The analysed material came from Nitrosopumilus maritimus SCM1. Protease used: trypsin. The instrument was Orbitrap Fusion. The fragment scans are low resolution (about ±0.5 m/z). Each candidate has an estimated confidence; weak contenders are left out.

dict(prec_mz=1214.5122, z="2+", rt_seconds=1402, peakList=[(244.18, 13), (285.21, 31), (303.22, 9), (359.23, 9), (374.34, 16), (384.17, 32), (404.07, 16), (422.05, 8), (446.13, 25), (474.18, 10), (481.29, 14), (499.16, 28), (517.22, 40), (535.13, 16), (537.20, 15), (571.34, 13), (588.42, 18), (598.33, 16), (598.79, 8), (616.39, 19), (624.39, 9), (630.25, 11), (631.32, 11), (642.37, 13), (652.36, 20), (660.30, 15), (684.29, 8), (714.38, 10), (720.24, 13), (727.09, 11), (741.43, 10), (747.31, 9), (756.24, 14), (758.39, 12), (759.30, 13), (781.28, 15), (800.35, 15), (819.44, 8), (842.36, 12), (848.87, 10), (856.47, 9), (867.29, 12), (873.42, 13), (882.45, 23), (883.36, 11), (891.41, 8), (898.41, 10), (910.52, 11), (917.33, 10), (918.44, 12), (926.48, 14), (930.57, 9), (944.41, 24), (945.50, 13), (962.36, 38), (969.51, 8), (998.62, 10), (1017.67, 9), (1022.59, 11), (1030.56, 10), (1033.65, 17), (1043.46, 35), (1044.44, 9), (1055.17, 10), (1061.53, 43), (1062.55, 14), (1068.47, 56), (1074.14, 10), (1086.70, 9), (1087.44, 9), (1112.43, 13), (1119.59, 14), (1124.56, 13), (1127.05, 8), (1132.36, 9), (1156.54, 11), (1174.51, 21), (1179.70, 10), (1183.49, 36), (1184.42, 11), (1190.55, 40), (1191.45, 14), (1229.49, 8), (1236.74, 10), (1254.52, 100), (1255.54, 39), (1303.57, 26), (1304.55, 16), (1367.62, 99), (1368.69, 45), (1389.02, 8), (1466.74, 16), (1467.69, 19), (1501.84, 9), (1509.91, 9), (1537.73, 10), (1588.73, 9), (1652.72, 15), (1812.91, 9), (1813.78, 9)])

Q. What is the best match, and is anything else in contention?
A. {"SGGTVDVC(cam)DAVIADGETEDDQM(ox)K": "99%"}

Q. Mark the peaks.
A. 285.21 is b4-H2O; 303.22 is b4; 374.34 is a5; 384.17 is b5-H2O; 517.22 is b6; 537.20 is y4; 588.42 is a7; 598.33 is b7-H2O; 616.39 is b7; 652.36 is y5; 684.29 is y12^2; 758.39 is b8-H2O; 781.28 is y6; 873.42 is b9-H2O; 882.45 is y7; 883.36 is y7 13C; 891.41 is b9; 944.41 is b10-H2O; 945.50 is b10-H2O 13C; 962.36 is b10; 1043.46 is b11-H2O; 1044.44 is b11-H2O 13C; 1061.53 is b11; 1062.55 is b11 13C; 1068.47 is y9; 1156.54 is b12-H2O; 1174.51 is b12; 1183.49 is y10; 1184.42 is y10 13C; 1254.52 is y11; 1255.54 is y11 13C; 1367.62 is y12; 1368.69 is y12 13C; 1466.74 is y13; 1537.73 is y14; 1652.72 is y15; 1812.91 is y16; 1813.78 is y16 13C

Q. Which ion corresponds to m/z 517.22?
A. Identity of m/z 517.22: b6 - the first 6 residues (SGGTVD), charge 1+.